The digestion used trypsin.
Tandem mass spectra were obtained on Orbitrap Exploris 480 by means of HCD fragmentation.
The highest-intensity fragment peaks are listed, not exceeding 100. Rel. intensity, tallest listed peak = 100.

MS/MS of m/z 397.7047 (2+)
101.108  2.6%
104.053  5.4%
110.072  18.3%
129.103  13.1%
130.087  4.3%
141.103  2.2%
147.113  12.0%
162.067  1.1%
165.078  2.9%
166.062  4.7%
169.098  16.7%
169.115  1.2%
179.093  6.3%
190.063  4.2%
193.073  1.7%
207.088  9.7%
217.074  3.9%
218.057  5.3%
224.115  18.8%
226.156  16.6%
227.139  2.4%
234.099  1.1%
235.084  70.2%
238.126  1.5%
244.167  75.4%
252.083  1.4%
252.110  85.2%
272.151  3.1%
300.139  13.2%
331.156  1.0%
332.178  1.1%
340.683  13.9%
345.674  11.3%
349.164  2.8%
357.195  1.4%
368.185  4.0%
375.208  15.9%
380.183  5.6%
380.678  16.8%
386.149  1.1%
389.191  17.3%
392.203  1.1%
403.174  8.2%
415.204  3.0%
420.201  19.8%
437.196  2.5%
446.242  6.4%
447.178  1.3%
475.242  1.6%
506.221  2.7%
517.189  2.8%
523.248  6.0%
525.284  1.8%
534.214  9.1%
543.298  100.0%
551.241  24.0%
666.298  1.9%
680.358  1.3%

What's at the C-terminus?
K, lysine.

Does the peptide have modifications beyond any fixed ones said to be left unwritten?
No modifications to list.

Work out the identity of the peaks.
mz,ion
147.113,y(1)
244.167,y(2)
375.208,y(3)
446.242,y(4)
543.298,y(5)
272.151,y(5)++
680.358,y(6)
340.683,y(6)++
252.110,b(2)
349.164,b(3)
420.201,b(4)
551.241,b(5)
129.103,y(1)-H2O
130.087,y(1)-NH3
226.156,y(2)-H2O
227.139,y(2)-NH3
357.195,y(3)-H2O
234.099,b(2)-H2O
235.084,b(2)-NH3
331.156,b(3)-H2O
403.174,b(4)-NH3
534.214,b(5)-NH3
224.115,a(2)
392.203,a(4)
523.248,a(5)
389.191,parent-NH3++
141.103,int. PA-CO
169.098,int. PA
300.139,int. PAM
437.196,int. HPAM
101.108,imm. K
104.053,imm. M
110.072,imm. H

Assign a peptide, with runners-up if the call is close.
- NHPAMPK (99%)

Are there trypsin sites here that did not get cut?
No site was missed.